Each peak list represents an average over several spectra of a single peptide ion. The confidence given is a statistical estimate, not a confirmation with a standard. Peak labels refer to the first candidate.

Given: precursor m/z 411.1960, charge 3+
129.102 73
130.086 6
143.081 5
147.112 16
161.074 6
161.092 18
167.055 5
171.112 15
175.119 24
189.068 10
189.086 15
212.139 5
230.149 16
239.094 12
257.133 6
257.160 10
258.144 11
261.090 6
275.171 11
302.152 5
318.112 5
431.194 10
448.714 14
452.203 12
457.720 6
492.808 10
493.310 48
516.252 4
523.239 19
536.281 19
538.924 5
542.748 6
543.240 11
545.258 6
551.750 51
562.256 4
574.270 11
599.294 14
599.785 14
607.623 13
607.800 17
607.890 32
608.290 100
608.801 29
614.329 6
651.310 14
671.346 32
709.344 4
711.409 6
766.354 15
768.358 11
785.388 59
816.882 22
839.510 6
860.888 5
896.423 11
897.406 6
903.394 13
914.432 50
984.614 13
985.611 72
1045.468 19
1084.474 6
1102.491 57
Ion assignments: 147.112 y(1) +K, 275.171 y(2) +Q, 614.329 y(5) +TTH, 671.346 y(6) +G, 785.388 y(7) +N, 914.432 y(8) +E, 457.720 y(8)++, 171.112 b(2) +IG, 543.240 b(10)++, 129.102 y(1)-H2O, 130.086 y(1)-NH3, 257.160 y(2)-H2O, 258.144 y(2)-NH3, 768.358 y(7)-NH3, 896.423 y(8)-H2O, 897.406 y(8)-NH3, 448.714 y(8)-H2O++
Leading candidate: IGM(+15.99)ENGTTHQK, probability 0.99
Calculated mass: 1230.5663 Da
Backbone bonds with an ion: 7 of 10
Organism: Escherichia coli
Residues the ladder does not order: I1-G2, T7-H9

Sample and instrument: The sample was obtained from Escherichia coli. Fragmentation type: HCD.